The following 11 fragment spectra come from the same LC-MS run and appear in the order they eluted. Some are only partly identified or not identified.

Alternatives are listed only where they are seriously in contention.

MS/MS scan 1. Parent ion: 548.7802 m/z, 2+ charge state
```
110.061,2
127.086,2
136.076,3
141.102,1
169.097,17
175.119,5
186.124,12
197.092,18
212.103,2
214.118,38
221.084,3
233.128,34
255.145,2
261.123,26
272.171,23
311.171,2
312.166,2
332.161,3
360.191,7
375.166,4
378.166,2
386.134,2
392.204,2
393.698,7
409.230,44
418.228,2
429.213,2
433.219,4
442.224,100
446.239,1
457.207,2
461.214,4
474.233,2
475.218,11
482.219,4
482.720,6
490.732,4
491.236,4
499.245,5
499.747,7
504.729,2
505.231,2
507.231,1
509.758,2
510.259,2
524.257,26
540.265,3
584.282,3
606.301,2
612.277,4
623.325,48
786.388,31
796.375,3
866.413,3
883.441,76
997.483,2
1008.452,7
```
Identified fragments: y1 +R at 175.119; y2 +P at 272.171; y3 +H at 409.230; y4 +D at 524.257; y5 +V at 623.325; y5^2+ at 312.166; y6 +Y at 786.388; y6^2+ at 393.698; y7 +P at 883.441; y7^2+ at 442.224; y8 +N at 997.483; y8^2+ at 499.245; b2 +VN at 214.118; b3 +P at 311.171; b4 +Y at 474.233; y2-NH3 at 255.145; y3-NH3 at 392.204; y4-NH3 at 507.231; y5-NH3 at 606.301; y7-NH3 at 866.413; y7-H2O^2+ at 433.219; y8-NH3^2+ at 490.732; b2-NH3 at 197.092; b4-NH3 at 457.207; a2 at 186.124; a4 at 446.239; p-NH3^2+ at 540.265; int(NP) at 212.103; int(PY-CO) at 233.128; int(PY) at 261.123; int(PYV) at 360.191; int(NPY) at 375.166; int(YVD) at 378.166; int(PYVD) at 475.218; int(PYVDH) at 612.277; immonium Y at 136.076; y8-NH3^2+ M+1 at 491.236
Suggested sequence: VNPYVDHPR
P(correct): 99%
Matched intensity: 88%; Bonds covered: 8 of 8; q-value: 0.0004; Termini: one end was not made by the enzyme

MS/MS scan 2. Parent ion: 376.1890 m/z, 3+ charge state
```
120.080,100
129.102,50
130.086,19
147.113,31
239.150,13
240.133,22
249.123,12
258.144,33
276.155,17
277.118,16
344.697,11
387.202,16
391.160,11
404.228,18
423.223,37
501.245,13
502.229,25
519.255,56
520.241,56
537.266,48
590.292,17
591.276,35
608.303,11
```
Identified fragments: y1 +K at 147.113; y2 +E at 276.155; y3 +F at 423.223; y4 +N at 537.266; y5 +A at 608.303; b3 +KQF at 404.228; b4 +N(deam) at 519.255; b5 +A at 590.292; y1-H2O at 129.102; y1-NH3 at 130.086; y2-H2O at 258.144; y4-NH3 at 520.241; y5-NH3 at 591.276; b2-H2O at 239.150; b2-NH3 at 240.133; b2-H2O^2+ at 120.080; b3-NH3 at 387.202; b4-H2O at 501.245; b4-NH3 at 502.229; int(FE-CO) at 249.123; int(FE) at 277.118; int(QFN(deam)) at 391.160
Suggested sequence: KQFN(deam)ANFEK
P(correct): 95%
Matched intensity: 98%; Bonds covered: 6 of 8

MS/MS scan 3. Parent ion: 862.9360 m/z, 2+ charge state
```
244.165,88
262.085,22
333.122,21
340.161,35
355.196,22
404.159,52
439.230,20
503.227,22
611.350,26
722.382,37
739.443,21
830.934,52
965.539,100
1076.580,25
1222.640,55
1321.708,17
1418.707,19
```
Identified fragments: y2 +PK at 244.165; y6 at 611.350; y7 +K at 739.443; y9 +PE at 965.539; y11 +EQ at 1222.640; y12 +V at 1321.708; b3 +GGM(ox) at 262.085; b4 +A at 333.122; b5 +A at 404.159; b6 +V at 503.227; y3-NH3 at 355.196; y10-NH3 at 1076.580; b5-CH4SO at 340.161; b6-CH4SO at 439.230; p-CH4SO^2+ at 830.934
Suggested sequence: GGM(ox)AAVEQPEKPAAQPK
P(correct): 99%
Matched intensity: 91%; Bonds covered: 8 of 16; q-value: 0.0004; Termini: one end was not made by the enzyme

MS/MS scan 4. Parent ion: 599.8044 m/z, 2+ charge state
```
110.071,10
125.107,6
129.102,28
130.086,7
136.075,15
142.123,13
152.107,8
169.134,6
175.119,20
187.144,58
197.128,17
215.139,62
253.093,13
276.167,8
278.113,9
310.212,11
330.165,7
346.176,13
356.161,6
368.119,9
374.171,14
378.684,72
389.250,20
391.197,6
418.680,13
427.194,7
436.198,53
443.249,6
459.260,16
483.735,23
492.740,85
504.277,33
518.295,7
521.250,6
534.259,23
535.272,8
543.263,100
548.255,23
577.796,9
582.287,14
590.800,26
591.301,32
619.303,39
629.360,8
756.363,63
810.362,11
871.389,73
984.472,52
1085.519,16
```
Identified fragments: y1 +R at 175.119; y2 +T at 276.167; y3 +L at 389.250; y4 +D at 504.277; y5 +D at 619.303; y6 +H at 756.363; y6^2+ at 378.684; y7 +D at 871.389; y7^2+ at 436.198; y8 +L at 984.472; y8^2+ at 492.740; y9 +T at 1085.519; y9^2+ at 543.263; b2 +LT at 215.139; b4 +LD at 443.249; b7 +HDD at 810.362; y7-H2O^2+ at 427.194; y8-H2O^2+ at 483.735; y9-H2O^2+ at 534.259; b2-H2O at 197.128; b3-H2O at 310.212; a2 at 187.144; p-H2O^2+ at 590.800; int(DH) at 253.093; int(TLD) at 330.165; int(DHD) at 368.119; immonium H at 110.071; p-H2O^2+ M+1 at 591.301
Suggested sequence: LTLDHDDLTR
P(correct): 99%
Matched intensity: 80%; Bonds covered: 9 of 9; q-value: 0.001; Termini: one end was not made by the enzyme

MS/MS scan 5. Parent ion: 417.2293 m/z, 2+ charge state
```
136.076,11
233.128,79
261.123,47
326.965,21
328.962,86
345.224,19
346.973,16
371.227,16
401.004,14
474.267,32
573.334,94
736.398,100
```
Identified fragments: y3 +GLR at 345.224; y4 +E at 474.267; y5 +V at 573.334; y6 +Y at 736.398; b2 +PY at 261.123; a2 at 233.128; immonium Y at 136.076
Suggested sequence: PYVEGLR
P(correct): 99%
Matched intensity: 71%; Bonds covered: 4 of 6; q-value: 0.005; Termini: one end was not made by the enzyme

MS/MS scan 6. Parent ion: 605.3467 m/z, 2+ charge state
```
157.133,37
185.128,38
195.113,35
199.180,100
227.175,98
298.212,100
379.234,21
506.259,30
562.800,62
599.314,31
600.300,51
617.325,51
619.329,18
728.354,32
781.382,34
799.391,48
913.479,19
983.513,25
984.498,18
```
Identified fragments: y6 at 617.325; y7 +E(-h2o) at 728.354; y8 +A at 799.391; y10 +AL at 983.513; b2 +LL at 227.175; b3 +A at 298.212; y6-H2O at 599.314; y6-NH3 at 600.300; y8-H2O at 781.382; a2 at 199.180; int(LA-CO) at 157.133; int(LA) at 185.128
Suggested sequence: LLALAE(-h2o)PTSNAK
P(correct): 35%

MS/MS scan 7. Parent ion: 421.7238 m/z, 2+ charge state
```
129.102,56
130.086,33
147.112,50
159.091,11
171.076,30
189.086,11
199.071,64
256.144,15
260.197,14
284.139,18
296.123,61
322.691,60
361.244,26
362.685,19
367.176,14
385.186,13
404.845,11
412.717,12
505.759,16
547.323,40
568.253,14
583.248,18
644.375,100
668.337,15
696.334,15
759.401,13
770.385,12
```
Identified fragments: y1 +K at 147.112; y2 +L at 260.197; y3 +T at 361.244; y4 +W at 547.323; y5 +P at 644.375; y5^2+ at 322.691; y6 +D at 759.401; b2 +T(-h2o)D at 199.071; b3 +P at 296.123; b5 +WT at 583.248; b6 +L at 696.334; y1-H2O at 129.102; y1-NH3 at 130.086; a2 at 171.076; a6 at 668.337; p-H2O^2+ at 412.717; int(PW-CO) at 256.144; int(PW) at 284.139; int(PWT-H2O) at 367.176; int(PWT) at 385.186; immonium W at 159.091
Suggested sequence: T(-h2o)DPWTLK
P(correct): 85%
Matched intensity: 89%; Bonds covered: 6 of 6; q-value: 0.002

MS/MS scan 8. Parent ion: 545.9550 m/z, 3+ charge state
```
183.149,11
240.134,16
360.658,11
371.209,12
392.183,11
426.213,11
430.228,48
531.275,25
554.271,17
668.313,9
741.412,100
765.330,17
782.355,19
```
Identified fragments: y4 at 430.228; y5 +T at 531.275; y7 +PL at 741.412; y7^2+ at 371.209; b3 +PAA at 240.134; b4 +W at 426.213; b5 +Q at 554.271; b6 +N at 668.313; b7 +N at 782.355; b7-NH3 at 765.330
Suggested sequence: PAAWQNNLPLTPADK
P(correct): 99%
Matched intensity: 89%; Bonds covered: 8 of 14; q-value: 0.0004

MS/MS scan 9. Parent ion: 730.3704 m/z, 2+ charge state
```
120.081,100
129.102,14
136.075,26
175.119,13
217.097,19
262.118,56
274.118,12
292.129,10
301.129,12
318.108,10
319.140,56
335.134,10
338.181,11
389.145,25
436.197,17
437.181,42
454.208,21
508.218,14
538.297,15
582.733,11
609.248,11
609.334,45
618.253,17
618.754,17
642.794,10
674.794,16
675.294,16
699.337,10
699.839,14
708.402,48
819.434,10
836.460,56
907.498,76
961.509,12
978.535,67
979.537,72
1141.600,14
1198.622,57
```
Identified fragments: y1 +R at 175.119; y2 +Y at 338.181; y4 +SL at 538.297; y5 +A at 609.334; y6 +V at 708.402; y7 +Q at 836.460; y8 +A at 907.498; y9 +A at 978.535; y10 +Y at 1141.600; y11 +G at 1198.622; b2 +FN at 262.118; b3 +G at 319.140; y7-NH3 at 819.434; y9-NH3 at 961.509; b3-H2O at 301.129; int(GYA) at 292.129; int(NGY) at 335.134; immonium F at 120.081; immonium Y at 136.075; y9 M+1 at 979.537
Suggested sequence: FNGYAAQVASLYR
P(correct): 99%
Matched intensity: 72%; Bonds covered: 10 of 12; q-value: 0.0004; Termini: one end was not made by the enzyme

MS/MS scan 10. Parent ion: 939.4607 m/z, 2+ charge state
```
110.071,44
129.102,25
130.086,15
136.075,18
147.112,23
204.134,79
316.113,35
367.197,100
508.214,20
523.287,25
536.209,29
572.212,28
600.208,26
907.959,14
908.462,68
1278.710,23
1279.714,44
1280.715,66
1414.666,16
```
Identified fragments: y1 +K at 147.112; y2 +G at 204.134; y3 +Y at 367.197; y5 +GV at 523.287; y12 at 1278.710; b3 +DEA at 316.113; b5 +M(ox)H at 600.208; y1-H2O at 129.102; y1-NH3 at 130.086; b5-CH4SO at 536.209; a5 at 572.212; immonium H at 110.071; immonium Y at 136.075
Suggested sequence: DEAM(ox)HPLTLMTVGVYGK
P(correct): 90%
Matched intensity: 67%; Bonds covered: 6 of 16; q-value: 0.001; Termini: one end was not made by the enzyme

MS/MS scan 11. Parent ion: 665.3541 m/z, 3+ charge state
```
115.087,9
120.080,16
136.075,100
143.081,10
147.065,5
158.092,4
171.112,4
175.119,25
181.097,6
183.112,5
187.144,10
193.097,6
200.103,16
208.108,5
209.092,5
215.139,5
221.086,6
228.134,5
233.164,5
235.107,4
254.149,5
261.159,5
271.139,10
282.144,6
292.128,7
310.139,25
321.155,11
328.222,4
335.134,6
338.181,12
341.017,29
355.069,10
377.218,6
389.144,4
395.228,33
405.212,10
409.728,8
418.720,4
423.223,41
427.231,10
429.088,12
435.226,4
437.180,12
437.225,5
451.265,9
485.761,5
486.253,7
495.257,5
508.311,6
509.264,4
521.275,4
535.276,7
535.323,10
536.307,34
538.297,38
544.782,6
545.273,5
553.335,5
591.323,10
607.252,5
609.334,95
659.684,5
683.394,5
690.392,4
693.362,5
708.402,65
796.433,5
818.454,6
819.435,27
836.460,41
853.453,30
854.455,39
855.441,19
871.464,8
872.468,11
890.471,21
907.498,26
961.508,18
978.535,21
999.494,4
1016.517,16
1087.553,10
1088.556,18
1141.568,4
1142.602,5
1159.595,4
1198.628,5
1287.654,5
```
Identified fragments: no ion series assigned
Suggested sequence: unassigned

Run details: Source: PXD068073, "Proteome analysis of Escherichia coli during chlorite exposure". The origin of the sample is Escherichia coli. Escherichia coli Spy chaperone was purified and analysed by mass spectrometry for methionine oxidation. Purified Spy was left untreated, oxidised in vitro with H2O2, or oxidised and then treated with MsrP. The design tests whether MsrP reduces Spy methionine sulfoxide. Proteins were subjected to digestion with trypsin. The measurements were made on Orbitrap Astral.